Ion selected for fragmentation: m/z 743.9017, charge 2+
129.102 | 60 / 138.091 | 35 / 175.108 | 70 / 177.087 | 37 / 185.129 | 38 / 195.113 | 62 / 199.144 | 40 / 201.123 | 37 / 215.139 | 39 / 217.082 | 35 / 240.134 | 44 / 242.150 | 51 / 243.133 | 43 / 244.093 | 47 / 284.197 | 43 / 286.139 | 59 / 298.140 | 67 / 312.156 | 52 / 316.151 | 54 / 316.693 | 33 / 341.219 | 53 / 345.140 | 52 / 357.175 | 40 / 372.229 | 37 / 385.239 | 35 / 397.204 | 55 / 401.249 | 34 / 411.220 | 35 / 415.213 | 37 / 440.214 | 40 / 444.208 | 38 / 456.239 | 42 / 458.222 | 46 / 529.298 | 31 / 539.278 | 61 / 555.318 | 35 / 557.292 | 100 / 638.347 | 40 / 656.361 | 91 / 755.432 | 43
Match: VTDGALVVVDTIEGV (99%)
PTMs: none
Chemical formula: C65H111N15O24
Calculated mass: 1485.7926 Da
Stretches of unproven order: V1-T2, G4-A5, V9-E13, G14-V15
Fragment assignments: y2 175.108, b2 201.123, b3 316.151, b5 444.208, b6 557.292, b7 656.361, b8 755.432, y3-18 286.139, b3-18 298.140, b6-18 539.278, b7-18 638.347, a6 529.298, int. GAL 242.150, int. DGA 244.093, int. ALV 284.197, int. GALV 341.219, int. TDGA 345.140, int. DGAL 357.175

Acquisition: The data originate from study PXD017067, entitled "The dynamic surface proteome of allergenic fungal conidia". Conditions of this sample: organism: Alternaria alternata; material: resting conidia. Digestion protease: trypsin. Acquired on Q Exactive.